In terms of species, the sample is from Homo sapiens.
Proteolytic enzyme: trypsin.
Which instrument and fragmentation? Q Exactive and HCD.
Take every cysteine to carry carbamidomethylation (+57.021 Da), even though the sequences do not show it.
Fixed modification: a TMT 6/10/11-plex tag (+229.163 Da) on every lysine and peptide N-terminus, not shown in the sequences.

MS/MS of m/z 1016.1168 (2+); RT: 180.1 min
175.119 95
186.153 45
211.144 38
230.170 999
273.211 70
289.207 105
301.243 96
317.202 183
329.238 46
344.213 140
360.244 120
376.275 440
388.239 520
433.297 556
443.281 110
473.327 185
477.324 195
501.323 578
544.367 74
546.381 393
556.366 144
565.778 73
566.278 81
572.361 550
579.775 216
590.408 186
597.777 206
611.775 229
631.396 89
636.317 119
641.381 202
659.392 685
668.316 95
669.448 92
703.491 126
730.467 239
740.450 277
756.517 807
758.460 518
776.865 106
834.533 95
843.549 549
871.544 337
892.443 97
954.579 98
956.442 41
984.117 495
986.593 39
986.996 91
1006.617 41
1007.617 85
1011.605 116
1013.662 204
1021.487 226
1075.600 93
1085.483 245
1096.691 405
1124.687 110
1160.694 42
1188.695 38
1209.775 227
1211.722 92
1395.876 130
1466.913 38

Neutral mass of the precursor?
The expression (m/z − 1.00728) × 2 evaluates to 2030.219 Da.

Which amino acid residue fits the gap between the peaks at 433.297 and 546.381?
Gap 113.084: leucine or isoleucine (L/I), residue mass 113.084.

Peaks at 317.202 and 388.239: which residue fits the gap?
The two peaks differ by 71.037; this matches alanine (A), residue mass 71.037.

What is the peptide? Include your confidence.
1) SALASVIM(+15.99)GLSPILGK | secure

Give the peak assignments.
211.144 [int PI] | 230.170 [intact tag] | 289.207 [a1] | 317.202 [b1] | 360.244 [a2] | 376.275 [y1] | 388.239 [b2] | 433.297 [y2] | 473.327 [a3] | 501.323 [b3] | 544.367 [a4] | 546.381 [y3] | 572.361 [b4] | 631.396 [a5] | 641.381 [b5-H2O] | 659.392 [b5] | 730.467 [a6] | 740.450 [b6-H2O] | 756.517 [y5] | 758.460 [b6] | 843.549 [y6] | 871.544 [b7] | 954.579 [b8-CH4SO] | 984.117 [precursor-CH4SO++] | 1011.605 [b9-CH4SO] | 1013.662 [y8] | 1075.600 [b9] | 1096.691 [y9-CH4SO] | 1124.687 [b10-CH4SO] | 1160.694 [y9] | 1188.695 [b10] | 1209.775 [y10-CH4SO] | 1211.722 [b11-CH4SO] | 1395.876 [y12-CH4SO] | 1466.913 [y13-CH4SO]

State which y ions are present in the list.
y1, y2, y3, y5, y6, y8 and y9.

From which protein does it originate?
Serine/threonine-protein phosphatase 2A 65 kDa regulatory subunit A alpha isoform (PPP2R1A, P30153), residues 343 to 358.

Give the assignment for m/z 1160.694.
m/z 1160.694 = y9; the last 9 residues (MGLSPILGK), charge 1+.

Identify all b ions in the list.
b1, b2, b3, b4, b5, b6, b7, b9 and b10.